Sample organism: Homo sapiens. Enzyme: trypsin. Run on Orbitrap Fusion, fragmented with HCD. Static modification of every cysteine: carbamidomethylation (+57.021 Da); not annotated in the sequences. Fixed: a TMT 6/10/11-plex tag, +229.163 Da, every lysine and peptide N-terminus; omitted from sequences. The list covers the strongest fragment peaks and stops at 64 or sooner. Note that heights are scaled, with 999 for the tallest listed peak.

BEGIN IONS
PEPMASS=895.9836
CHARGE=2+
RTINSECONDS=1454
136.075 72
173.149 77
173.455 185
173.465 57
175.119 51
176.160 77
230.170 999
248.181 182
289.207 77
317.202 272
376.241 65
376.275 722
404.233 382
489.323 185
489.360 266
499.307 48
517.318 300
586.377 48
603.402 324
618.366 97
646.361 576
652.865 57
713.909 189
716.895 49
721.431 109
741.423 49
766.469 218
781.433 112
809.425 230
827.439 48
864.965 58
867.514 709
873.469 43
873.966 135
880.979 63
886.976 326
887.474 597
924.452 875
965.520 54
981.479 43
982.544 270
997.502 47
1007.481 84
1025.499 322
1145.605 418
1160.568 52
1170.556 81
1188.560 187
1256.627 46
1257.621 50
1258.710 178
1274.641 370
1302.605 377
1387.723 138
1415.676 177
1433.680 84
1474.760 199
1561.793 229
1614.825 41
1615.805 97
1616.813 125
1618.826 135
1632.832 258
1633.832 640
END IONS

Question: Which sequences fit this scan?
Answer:
1. SSIEYDTYNLK | 99%

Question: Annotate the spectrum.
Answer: 230.170 -> intact tag | 924.452 -> b6+ | 376.275 -> y1+ | 867.514 -> y5+ | 887.474 -> prec-NH3++ | 646.361 -> b4+ | 1145.605 -> y7+ | 404.233 -> b2+ | 1302.605 -> b9+ | 1274.641 -> y8+ | 886.976 -> prec-H2O++ | 603.402 -> y3+ | 1025.499 -> b7+ | 517.318 -> b3+ | 317.202 -> b1+ | 982.544 -> y6+ | 489.360 -> y2+ | 809.425 -> b5+ | 766.469 -> y4+ | 1474.760 -> y10+ | 1188.560 -> b8+ | 489.323 -> a3+ | 1387.723 -> y9+ | 781.433 -> a5+ | 618.366 -> a4+ | 1007.481 -> b7-H2O+ | 1170.556 -> b8-H2O+ | 289.207 -> a1+ | 136.075 -> Imm-Y | 376.241 -> a2+ | 965.520 -> y6-NH3+ | 1160.568 -> a8+ | 1257.621 -> y8-NH3+ | 499.307 -> b3-H2O+ | 586.377 -> y3-NH3+ | 997.502 -> a7+ | 1256.627 -> y8-H2O+

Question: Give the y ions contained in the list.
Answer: y1, y2, y3, y4, y5, y6, y7, y8, y9 and y10.